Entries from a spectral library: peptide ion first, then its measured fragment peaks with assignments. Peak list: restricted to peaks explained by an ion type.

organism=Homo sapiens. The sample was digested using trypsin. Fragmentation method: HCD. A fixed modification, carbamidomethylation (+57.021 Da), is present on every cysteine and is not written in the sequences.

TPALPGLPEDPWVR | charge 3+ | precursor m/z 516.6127
155.0818 8 PG internal
158.0928 3 y1-NH3
159.0921 5 immonium W
169.0975 7 PA internal
171.1130 3 a2
175.1194 16 y1
183.1497 21 LP-CO internal
199.1082 22 b2
211.1445 7 LP internal
227.1031 15 PE internal
252.1350 3 b3-H2O
268.1660 8 LPG internal
270.1453 24 b3
274.1880 4 y2
279.1637 10 y4²⁺
282.1819 7 PAL internal
284.1396 4 PW internal
342.1302 23 PED internal
355.2345 8 a4
365.2192 4 b4-H2O
383.2298 18 b4
440.7214 3 y7-H2O²⁺
449.7252 28 y7²⁺
460.2678 9 y3
509.3104 3 a6
519.2938 7 b6-H2O
537.3043 21 b6
540.2926 4 y4-NH3
557.3206 100 y4
609.2878 3 PGLPED internal
622.3932 8 a7
632.3779 6 b7-H2O
650.3881 12 b7
672.3475 19 y5
783.3802 3 y6-H2O
801.3903 19 y6
898.4432 21 y7
Est. probability: 99%

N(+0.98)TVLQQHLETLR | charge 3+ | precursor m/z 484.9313
110.0714 8 immonium H
173.1285 11 TV-CO internal
175.1187 13 y1
185.1647 13 VL-CO internal
189.0867 24 a2
199.0710 15 b2-H2O
201.1230 5 TV internal
213.1588 6 VL internal
217.0816 28 b2
242.1494 21 LQ internal
257.1241 5 QQ internal
298.1395 23 b3-H2O
316.1505 5 b3
341.2169 5 VLQ internal
370.2067 6 LQQ internal
384.7210 24 y6²⁺
389.2497 17 y3
439.7440 20 y7-H2O²⁺
440.2390 25 y7-NH3²⁺
448.7509 7 y7²⁺
500.2798 3 y4-H2O
503.7740 41 y8-H2O²⁺
504.2693 66 y8-NH3²⁺
507.2676 3 LQQH internal
512.7789 12 y8²⁺
518.2941 39 y4
560.8116 10 y9-NH3²⁺
569.3217 100 y9²⁺
610.3486 3 y10-NH3²⁺
618.8555 35 y10²⁺
631.3779 48 y5
669.3781 5 y11²⁺
669.8784 5 y11²⁺ M+1
768.4352 54 y6
878.4801 4 y7-H2O
879.4678 8 y7-NH3
896.4921 41 y7
1024.5541 12 y8
Est. probability: 99%

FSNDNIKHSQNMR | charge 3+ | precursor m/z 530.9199
110.0718 5 immonium H
112.0870 1 immonium R-NH3
120.0811 100 immonium F
175.1187 8 y1
202.0815 3 SN internal
207.1128 16 a2
216.0981 4 SQ internal
230.0774 7 ND internal
235.1072 3 b2
317.1115 1 SND internal
344.1184 4 NDN internal
386.6800 3 y6²⁺
420.2020 3 y3
431.1516 1 SNDN internal
450.7264 3 y7²⁺
548.2588 3 y4
564.2932 4 y9²⁺
613.2917 3 y10-NH3²⁺
618.2644 1 y5-NH3
621.8024 4 y10²⁺
635.2935 17 y5
670.3100 4 y11-NH3²⁺
678.8242 6 y11²⁺
713.3340 1 y12-H2O²⁺
713.8323 5 y12-NH3²⁺
722.3420 13 y12²⁺
754.3391 2 y6-H2O
755.3301 1 y6-NH3
772.3510 26 y6
900.4488 13 y7
1013.5336 1 y8
Est. probability: 99%

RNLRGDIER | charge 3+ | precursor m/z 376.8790
112.0871 15 immonium R-NH3
157.1084 6 y1-H2O
158.0923 8 y1-NH3
175.1192 100 y1
270.6723 6 b4²⁺
271.1511 14 b2
304.1625 18 y2
348.1812 4 b6-NH3²⁺
356.2417 6 a3
356.6966 81 b6²⁺
364.6868 4 y6-NH3²⁺
370.8746 5 precursor-H2O³⁺
371.2041 31 precursor-NH3³⁺
384.2365 21 b3
413.2390 6 b7²⁺
417.2466 73 y3
429.7449 6 y7²⁺
477.7599 34 b8²⁺
478.2611 34 b8²⁺ M+1
486.7647 28 y8²⁺
523.3115 6 b4-NH3
532.2747 6 y4
589.2947 33 y5
695.3572 8 b6-NH3
Est. probability: 99%

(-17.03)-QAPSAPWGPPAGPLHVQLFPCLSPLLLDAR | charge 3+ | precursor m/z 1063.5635
228.1344 8 VQ internal
229.1294 4 y2-NH3
230.0944 5 PC-CO internal
237.1334 5 HV internal
246.1558 100 y2
252.1336 6 a3
256.1454 39 PW-CO internal
258.0899 19 PC internal
280.1282 7 b3
284.1386 25 PW internal
323.1702 5 GPPA internal
341.1612 36 PWG internal
349.1502 57 b4-H2O
367.1609 7 b4
420.1868 26 b5-H2O
438.1980 6 b5
596.2826 4 PSAPWG internal
619.3306 5 y11-NH3²⁺
627.8455 5 y11²⁺
778.3530 4 b8
797.4821 36 y7
884.5259 31 y8
979.5797 4 y9-H2O
997.5899 10 y9
1157.6382 26 y10
1206.1616 30 y22²⁺
1234.6740 6 y23²⁺
1235.1686 14 y23²⁺ M+1
1237.6588 5 y11-NH3
1254.6865 89 y11
1401.7416 21 y12
1402.7703 24 y26-H2O²⁺
1514.8489 11 y13
1642.8981 16 y14
1741.9614 13 y15
Est. probability: 99%